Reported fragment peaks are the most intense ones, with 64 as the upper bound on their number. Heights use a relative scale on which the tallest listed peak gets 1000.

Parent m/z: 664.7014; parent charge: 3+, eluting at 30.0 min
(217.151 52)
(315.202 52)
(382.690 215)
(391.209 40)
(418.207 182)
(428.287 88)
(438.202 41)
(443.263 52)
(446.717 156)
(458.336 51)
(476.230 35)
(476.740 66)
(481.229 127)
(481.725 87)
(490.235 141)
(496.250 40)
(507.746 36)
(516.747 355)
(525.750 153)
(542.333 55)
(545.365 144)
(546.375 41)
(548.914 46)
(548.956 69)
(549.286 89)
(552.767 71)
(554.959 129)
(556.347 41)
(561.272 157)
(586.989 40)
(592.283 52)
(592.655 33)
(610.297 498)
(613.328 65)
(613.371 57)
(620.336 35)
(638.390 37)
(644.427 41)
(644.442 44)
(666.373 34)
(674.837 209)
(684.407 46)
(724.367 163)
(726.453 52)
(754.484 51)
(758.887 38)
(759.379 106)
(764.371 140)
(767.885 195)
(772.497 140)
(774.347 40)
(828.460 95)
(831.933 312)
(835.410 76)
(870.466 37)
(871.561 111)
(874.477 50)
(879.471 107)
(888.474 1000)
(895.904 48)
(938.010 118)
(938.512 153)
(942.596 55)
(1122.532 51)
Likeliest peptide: AHSLSNPGAGSAAVQVSKLVV (firm)
PTMs: none
Molecular formula: C86H146N26O28
Mass error: +1.2 ppm
Explained intensity: 82%
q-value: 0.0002
Protein: Chymotrypsin-like elastase family member 2A (Cela2a, P05208)
Observed mass: 1991.082 Da
Order not fixed by the main ion series: A1-S5, P7-G8
Annotation: 217.151: y2, 315.202: int VSK, 382.690: b8++, 391.209: b4-H2O, 418.207: b9++, 428.287: int VSKL, 438.202: b10-NH3++, 443.263: int QVSK, 446.717: b10++, 458.336: y4, 481.229: b11-H2O++, 481.725: b11-NH3++, 490.235: b11++, 496.250: b5, 516.747: b12-H2O++, 525.750: b12++, 542.333: y11-NH3++, 545.365: y5, 552.767: b13-NH3++, 561.272: b13++, 592.283: b6-H2O, 610.297: b6, 644.427: y6, 674.837: b15++, 724.367: b16++, 754.484: y7-H2O, 758.887: b17-H2O++, 759.379: b17-NH3++, 764.371: b8, 767.885: b17++, 772.497: y7, 831.933: b18++, 835.410: b9, 871.561: y8, 879.471: b19-H2O++, 888.474: b19++, 938.010: b20++, 938.512: b20++ isotope, 942.596: y9

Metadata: The biological source of the sample is Mus musculus. Sample details: material: pancreas; extract: endogenous peptide extract. No protease was used to prepare these peptides. Spectra from timsTOF HT.